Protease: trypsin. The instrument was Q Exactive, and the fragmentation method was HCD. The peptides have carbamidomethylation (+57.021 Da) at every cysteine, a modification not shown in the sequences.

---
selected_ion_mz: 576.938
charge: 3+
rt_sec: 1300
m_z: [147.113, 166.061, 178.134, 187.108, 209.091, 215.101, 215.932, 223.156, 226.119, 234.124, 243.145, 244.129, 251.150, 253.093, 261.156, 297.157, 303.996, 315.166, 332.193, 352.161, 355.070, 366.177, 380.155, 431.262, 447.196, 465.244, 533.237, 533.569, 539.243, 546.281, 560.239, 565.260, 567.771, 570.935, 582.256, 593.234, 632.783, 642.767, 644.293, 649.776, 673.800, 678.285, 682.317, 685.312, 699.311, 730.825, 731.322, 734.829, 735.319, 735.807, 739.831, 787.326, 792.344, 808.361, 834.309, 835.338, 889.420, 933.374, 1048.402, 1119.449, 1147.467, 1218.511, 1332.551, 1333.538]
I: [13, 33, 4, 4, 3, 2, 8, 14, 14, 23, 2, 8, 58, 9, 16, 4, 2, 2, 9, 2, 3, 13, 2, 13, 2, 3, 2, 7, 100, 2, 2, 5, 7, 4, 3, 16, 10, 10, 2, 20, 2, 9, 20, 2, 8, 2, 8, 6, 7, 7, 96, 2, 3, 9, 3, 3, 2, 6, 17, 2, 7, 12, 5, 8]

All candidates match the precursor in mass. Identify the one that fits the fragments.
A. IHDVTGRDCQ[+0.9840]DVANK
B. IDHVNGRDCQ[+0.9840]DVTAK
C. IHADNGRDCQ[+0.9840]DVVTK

A fits best.

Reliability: fairly confident
What each peak is:
147.11  y1
187.11  int(DV-CO)
215.10  int(DV)
223.16  a2
243.15  y2-H2O
244.13  y2-NH3
251.15  b2
253.09  int(HD)
261.16  y2
315.17  y3-NH3
332.19  y3
352.16  int(HDV)
366.18  b3
431.26  y4
465.24  b4
539.24  y14(3+)
570.94  precursor-H2O(3+)
582.26  y10(2+)
632.78  y11(2+)
649.78  b11(2+)
673.80  y12-NH3(2+)
682.32  y12(2+)
699.31  b12(2+)
730.83  y13-H2O(2+)
731.32  y13-NH3(2+)
734.83  b13(2+)
739.83  y13(2+)
808.36  y14(2+)